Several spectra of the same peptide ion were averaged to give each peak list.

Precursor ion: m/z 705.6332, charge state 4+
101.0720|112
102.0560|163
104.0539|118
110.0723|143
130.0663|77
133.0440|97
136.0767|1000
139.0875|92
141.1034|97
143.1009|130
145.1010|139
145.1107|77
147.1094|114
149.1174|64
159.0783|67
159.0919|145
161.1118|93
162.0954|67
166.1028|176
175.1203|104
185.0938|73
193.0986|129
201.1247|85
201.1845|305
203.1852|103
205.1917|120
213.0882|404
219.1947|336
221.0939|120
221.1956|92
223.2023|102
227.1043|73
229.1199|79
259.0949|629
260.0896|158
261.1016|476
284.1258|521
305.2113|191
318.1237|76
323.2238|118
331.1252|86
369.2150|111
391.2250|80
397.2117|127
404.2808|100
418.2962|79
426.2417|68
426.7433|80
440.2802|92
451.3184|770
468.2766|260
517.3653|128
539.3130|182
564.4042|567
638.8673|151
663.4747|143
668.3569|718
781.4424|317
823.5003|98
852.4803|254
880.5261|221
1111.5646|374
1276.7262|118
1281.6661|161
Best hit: [iTRAQ8plex]-YAEIASGDLGYVPDALGC[Carbamidomethyl]VLK[iTRAQ8plex] (confident)
Mods: an iTRAQ 8-plex tag on the N-terminus, carbamidomethylation on C18 and an iTRAQ 8-plex tag on K21
Share of listed intensity explained: 62%
Backbone bonds with an ion: 13 of 20
Residues whose order the peaks leave open: S6-D8, L9-G10, Y11-V12, P13-L16
Peak labels:
immonium E: 102.0560
immonium C(cam): 133.0440
immonium Y: 136.0767
int(AS): 159.0783
int(PD-CO): 185.0938
int(GY-CO): 193.0986
int(DL-CO): 201.1247
int(PD): 213.0882
int(GY): 221.0939
int(DL): 229.1199
int(SGD): 260.0896
int(PDA): 284.1258
cleaved tag: 305.2113
int(ASGD): 331.1252
int(PDAL): 397.2117
a1: 440.2802
y1: 451.3184
b1: 468.2766
b2: 539.3130
y2: 564.4042
y9++: 638.8673
y3: 663.4747
b3: 668.3569
b4: 781.4424
y4: 823.5003
b5: 852.4803
y5: 880.5261
b8: 1111.5646
y9: 1276.7262
b10: 1281.6661

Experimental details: Species of origin: Escherichia coli. MS/MS fragmentation: HCD.